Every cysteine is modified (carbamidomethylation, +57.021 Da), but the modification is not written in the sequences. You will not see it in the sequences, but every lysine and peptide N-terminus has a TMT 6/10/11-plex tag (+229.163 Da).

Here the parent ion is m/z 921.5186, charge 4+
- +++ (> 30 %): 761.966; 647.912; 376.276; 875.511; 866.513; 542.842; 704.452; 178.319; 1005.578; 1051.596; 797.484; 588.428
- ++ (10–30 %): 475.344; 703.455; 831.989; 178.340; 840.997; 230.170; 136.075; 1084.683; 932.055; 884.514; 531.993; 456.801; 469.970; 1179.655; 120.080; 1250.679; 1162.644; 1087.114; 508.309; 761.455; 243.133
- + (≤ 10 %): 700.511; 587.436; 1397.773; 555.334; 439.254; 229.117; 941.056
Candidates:
1. KIPDATPLLDASSLEYLFAQGQYDLVK (confident, 99%)
Formula: C162[13C]12H275N34[15N]3O49
Precursor error: -0.7 ppm
Intensity explained: 85%
Cleavages seen: 20 of 26
Source protein: Tyrosine-protein kinase JAK1 (JAK1, P23458)
Protein's organism: Homo sapiens
Matched peaks: {"y1": 376.276, "y2": 475.344, "y3": 588.428, "y4": 703.455, "y5": 866.513, "y7": 1051.596, "y8": 1179.655, "y10": 1397.773, "b2": 700.511, "b4^2": 456.801, "b6": 1084.683, "b6^2": 542.842, "b8^2": 647.912, "b9^2": 704.452, "b10^2": 761.966, "b11^2": 797.484, "b12^2": 840.997, "b13^2": 884.514, "b14^2": 941.056, "b15^2": 1005.578, "b16^2": 1087.114, "b12-H2O^2": 831.989, "b13-H2O^2": 875.511, "b14-H2O^2": 932.055, "int(LD)": 229.117, "int(LE)": 243.133, "int(PLLD)": 439.254, "imm(F)": 120.080, "imm(Y)": 136.075, "tag ion": 230.170}

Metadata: Source organism: Homo sapiens. The protease used was trypsin. Mass spectrometer: Orbitrap Fusion Lumos. Fragmentation method: HCD.